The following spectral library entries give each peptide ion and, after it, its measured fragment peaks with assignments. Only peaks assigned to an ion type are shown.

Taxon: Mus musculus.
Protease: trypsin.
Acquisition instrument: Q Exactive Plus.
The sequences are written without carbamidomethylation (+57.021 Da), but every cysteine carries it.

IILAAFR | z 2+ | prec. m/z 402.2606
86.0969 [10000] <imm(L/I)>
120.0809 [869] <imm(F)>
157.1339 [177] <int. LA-CO>
158.0926 [297] <y1-NH3>
175.1190 [1033] <y1>
185.1284 [363] <int. LA>
199.1803 [4983] <a2>
227.1750 [1530] <b2>
256.1652 [405] <int. LAA>
305.1597 [424] <y2-NH3>
376.1988 [375] <y3-NH3>
393.2236 [568] <y3>
447.2357 [154] <y4-NH3>
464.2614 [1671] <y4>
560.3223 [203] <y5-NH3>
577.3445 [6025] <y5>
690.4291 [686] <y6>
Match probability: 99%